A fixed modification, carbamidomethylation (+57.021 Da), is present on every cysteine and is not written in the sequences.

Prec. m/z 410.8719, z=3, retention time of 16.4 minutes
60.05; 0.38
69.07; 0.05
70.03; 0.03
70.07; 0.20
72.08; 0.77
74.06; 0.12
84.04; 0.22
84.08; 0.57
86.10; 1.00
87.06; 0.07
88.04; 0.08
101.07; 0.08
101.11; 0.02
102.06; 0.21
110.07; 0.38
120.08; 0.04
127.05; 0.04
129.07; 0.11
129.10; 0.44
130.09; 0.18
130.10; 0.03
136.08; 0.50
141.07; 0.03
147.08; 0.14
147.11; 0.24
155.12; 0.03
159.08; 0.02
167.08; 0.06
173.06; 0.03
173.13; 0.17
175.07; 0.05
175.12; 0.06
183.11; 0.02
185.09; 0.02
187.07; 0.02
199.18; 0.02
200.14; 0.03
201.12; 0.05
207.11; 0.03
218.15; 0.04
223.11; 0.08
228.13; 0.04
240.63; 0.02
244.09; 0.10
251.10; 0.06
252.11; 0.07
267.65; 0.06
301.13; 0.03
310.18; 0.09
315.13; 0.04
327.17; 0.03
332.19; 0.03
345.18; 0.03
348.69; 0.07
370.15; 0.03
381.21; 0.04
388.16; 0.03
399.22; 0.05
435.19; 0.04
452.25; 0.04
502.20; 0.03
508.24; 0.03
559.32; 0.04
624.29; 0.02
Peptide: TKDYVGDAAYK
Conf.: 0.99
Modifications: none
Precursor mass error: +0.9 ppm
Intensity explained: 46%
Bond coverage: 7 of 10
Neutral mass: 1229.594 Da
Order taken from the database: T1-D3, G6-D7
Peaks accounted for:
72.08: imm. V
84.08: imm. K-NH3
136.08: imm. Y
129.10: y1-H2O
147.11: y1
130.09: y1-NH3
147.08: y2-NH3++
74.06: y1++
244.09: int(GDA)
310.18: y2
88.04: imm. D
452.25: y4
381.21: y3
435.19: int(DYVG)
315.13: int(GDAA)
345.18: b3
508.24: b4
327.17: b3-H2O
624.29: y6
101.11: imm. K

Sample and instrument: The protein sample was treated with trypsin for digestion. The method of fragmentation was HCD.